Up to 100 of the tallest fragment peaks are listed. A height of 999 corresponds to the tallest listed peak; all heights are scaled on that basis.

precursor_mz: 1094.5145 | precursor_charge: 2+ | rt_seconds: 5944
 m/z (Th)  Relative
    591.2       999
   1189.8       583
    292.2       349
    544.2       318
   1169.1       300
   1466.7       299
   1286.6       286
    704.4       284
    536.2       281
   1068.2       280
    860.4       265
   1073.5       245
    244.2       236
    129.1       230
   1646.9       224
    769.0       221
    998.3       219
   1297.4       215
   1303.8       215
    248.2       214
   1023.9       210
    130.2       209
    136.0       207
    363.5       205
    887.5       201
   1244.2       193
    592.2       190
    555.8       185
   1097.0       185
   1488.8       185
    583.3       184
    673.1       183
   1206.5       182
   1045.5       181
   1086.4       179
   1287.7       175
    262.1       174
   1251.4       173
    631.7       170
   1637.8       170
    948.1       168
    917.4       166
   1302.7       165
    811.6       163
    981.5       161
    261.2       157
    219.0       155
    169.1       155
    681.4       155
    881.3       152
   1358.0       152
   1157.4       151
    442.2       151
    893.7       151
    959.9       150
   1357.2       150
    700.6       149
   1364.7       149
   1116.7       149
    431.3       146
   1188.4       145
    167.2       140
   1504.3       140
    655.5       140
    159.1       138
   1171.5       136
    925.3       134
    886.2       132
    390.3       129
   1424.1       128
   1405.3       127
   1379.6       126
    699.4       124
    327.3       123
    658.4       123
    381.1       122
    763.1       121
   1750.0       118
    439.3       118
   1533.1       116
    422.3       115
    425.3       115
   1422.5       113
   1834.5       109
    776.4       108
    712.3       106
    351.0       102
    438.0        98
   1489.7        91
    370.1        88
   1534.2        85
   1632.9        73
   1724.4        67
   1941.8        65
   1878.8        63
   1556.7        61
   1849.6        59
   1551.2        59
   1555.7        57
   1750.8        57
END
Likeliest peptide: QYFGGFGEIENIELPMDTK
Conf.: 98%
Formula: C99H146N22O32S
Calculated monoisotopic mass: 2187.0194 Da
Intensity explained: 28%
Labelled peaks: y1-H2O = 129.1 | Y immonium = 136.0 | y2 = 248.2 | b2 = 292.2 | b3-NH3 = 422.3 | b3 = 439.3 | b5-NH3 = 536.2 | y5 = 591.2 | y5 isotope = 592.2 | y6 = 704.4 | b8 = 886.2 | b9-H2O = 981.5 | y10-H2O = 1171.5 | y10 = 1189.8 | y11 = 1302.7 | b13-H2O = 1466.7 | y13 = 1488.8 | y13 isotope = 1489.7 | y16 = 1750.0 | y17-H2O = 1878.8

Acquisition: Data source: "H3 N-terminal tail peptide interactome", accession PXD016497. Sample: Xenopus laevis. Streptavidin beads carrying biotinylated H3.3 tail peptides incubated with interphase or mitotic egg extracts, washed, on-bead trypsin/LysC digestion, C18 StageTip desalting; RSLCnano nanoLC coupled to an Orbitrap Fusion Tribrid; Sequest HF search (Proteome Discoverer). Recorded for this sample: material: egg extract; extract: biotinylated H3.3 N-terminal tail peptide pull-down, streptavidin beads. The protease used was trypsin. Fragmentation type: HCD. The fragment scans are low resolution (about ±0.5 m/z).